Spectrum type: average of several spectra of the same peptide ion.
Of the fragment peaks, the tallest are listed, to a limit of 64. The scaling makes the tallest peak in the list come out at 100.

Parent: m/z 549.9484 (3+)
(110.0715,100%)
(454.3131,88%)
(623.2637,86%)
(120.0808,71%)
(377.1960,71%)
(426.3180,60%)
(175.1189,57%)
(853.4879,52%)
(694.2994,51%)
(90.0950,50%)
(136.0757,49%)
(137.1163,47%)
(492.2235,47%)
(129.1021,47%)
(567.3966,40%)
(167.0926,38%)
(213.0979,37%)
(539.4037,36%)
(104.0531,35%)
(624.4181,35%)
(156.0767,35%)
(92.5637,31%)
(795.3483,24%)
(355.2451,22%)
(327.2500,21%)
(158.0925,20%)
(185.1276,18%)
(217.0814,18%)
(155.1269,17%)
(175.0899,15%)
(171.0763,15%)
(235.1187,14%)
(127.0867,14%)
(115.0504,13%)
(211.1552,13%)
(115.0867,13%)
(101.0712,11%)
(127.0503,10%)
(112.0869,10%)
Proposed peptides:
* RVVVLGGGDTAMDCVR: 0.99
PTMs: none; Calculated monoisotopic mass: 1646.8232 Da; Share of listed intensity explained: 60%; Bond coverage: 10 of 15; Protein match: Glutamate synthase [NADPH] small chain (gltD, P09832); Residues: 289-304; Taxon: Escherichia coli; Order not fixed by the main ion series: R1-V3, G7-D9, C14-V15
Interpreted peaks:
104.05 imm M
112.09 imm R-NH3
115.05 internal GG
120.08 b2-NH3²⁺
158.09 y1-NH3
175.12 y1
217.08 internal DT
327.25 a3
355.25 b3
377.20 y3
426.32 a4
454.31 b4
492.22 y4
539.40 a5
567.40 b5
623.26 y5
624.42 b6
694.30 y6
795.35 y7
853.49 b9

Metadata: This one is from Escherichia coli. The peptide ions were fragmented by HCD.